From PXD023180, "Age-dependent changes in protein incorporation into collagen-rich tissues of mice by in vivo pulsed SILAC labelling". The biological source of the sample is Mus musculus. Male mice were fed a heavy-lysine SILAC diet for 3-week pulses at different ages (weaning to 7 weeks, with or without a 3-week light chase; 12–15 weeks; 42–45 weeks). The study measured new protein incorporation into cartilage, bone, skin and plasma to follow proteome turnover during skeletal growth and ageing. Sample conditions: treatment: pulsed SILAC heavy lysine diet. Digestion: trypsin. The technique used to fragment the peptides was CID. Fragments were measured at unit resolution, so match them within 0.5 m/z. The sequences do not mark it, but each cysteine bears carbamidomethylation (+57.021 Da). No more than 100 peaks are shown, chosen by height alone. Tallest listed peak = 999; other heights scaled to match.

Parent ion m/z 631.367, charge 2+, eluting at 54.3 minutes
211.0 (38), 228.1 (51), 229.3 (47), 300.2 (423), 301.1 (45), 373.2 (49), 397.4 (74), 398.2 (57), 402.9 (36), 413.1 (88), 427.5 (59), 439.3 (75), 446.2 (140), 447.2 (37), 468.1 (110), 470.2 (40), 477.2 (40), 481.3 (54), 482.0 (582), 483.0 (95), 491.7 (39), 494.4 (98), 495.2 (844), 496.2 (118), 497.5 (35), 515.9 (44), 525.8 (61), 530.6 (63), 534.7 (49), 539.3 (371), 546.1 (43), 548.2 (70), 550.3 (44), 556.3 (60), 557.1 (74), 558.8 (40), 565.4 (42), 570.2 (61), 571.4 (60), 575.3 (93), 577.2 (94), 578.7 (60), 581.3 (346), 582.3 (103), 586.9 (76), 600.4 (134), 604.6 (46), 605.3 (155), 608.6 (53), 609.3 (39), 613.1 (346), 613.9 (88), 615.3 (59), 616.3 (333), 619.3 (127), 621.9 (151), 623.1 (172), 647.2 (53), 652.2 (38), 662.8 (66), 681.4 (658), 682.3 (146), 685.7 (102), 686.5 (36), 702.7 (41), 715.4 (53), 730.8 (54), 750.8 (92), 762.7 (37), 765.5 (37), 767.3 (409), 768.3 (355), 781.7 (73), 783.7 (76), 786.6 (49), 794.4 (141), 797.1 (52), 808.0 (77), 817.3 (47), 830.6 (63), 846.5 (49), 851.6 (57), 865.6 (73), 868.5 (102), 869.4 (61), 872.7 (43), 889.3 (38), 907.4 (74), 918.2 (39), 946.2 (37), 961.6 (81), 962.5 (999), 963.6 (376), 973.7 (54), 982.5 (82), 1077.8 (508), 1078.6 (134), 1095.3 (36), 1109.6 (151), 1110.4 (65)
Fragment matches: 300.2 [b3]; 468.1 [b5]; 477.2 [y4-H2O]; 482.0 [y8²⁺]; 495.2 [y4]; 496.2 [y4+i]; 539.3 [y9²⁺]; 581.3 [b6]; 582.3 [b6+i]; 681.4 [y5]; 682.3 [y5+i]; 767.3 [b7]; 794.4 [y6]; 865.6 [y7]; 868.5 [b8]; 869.4 [b8+i]; 962.5 [y8]; 963.6 [y8+i]; 1077.8 [y9]; 1078.6 [y9+i]; 1109.6 [b10]; 1110.4 [b10+i]
First choice: ALDPALWTIQK[+6.0201] (very strong, 99%)
Calculated monoisotopic mass: 1260.7174 Da; Share of listed intensity explained: 53%; Backbone bonds with an ion: 8 of 10; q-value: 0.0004; Organism: Mus musculus; Observed mass: 1260.719 Da; Residues the ladder does not order: A1-L2, I9-Q10